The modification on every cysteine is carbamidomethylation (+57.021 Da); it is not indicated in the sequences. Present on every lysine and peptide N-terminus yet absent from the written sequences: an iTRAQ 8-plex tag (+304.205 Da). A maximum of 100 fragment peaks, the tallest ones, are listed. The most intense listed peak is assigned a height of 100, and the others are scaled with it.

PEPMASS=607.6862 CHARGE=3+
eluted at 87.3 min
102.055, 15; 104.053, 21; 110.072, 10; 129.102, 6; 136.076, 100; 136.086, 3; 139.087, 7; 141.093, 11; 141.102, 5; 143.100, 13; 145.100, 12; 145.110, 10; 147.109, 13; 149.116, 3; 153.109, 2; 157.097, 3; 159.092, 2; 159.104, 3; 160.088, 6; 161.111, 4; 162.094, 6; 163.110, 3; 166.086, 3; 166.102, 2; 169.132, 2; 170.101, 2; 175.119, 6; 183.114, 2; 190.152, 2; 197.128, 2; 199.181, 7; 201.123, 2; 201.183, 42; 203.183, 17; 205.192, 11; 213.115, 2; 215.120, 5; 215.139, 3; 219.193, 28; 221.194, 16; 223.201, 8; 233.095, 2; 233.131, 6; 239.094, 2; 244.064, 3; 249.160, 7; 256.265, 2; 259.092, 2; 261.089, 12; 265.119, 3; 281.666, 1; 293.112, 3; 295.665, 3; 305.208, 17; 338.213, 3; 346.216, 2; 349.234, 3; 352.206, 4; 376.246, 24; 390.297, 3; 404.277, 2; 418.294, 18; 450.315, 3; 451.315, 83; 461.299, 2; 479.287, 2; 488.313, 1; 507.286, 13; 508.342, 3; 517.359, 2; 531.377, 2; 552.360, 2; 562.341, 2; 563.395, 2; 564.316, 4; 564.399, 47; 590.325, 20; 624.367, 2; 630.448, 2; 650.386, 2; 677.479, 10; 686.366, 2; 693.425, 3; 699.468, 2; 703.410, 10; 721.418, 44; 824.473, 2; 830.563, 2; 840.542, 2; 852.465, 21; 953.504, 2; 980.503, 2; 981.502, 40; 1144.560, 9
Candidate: AMTLMEYLIK
Confidence in the match: 99%
Chemical formula: C69[13C]14H141N17[15N]2O21S2; Error: -1.8 ppm; Bond coverage: 8 of 9; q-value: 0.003; Protein: Epsin-1 (EPN1, Q9Y6I3); Precursor neutral mass: 1820.037 Da
Ions assigned:
451.315,y1
564.399,y2
677.479,y3
840.542,y4
376.246,b1
507.286,b2
721.418,b4
852.465,b5
981.502,b6
1144.560,b7
590.325,b3-H2O
703.410,b4-H2O
479.287,a2
693.425,a4
953.504,a6
197.128,int(TL-H2O)
215.139,int(TL)
233.095,int(MT)
261.089,int(ME)
265.119,int(EY-CO)
293.112,int(EY)
102.055,Imm-E
104.053,Imm-M
136.076,Imm-Y
305.208,intact tag

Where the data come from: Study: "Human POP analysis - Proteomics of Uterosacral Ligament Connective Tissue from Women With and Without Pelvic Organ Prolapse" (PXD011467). Sample species: Homo sapiens. Digestion of the proteins employed trypsin. Note that the instrument was Q Exactive.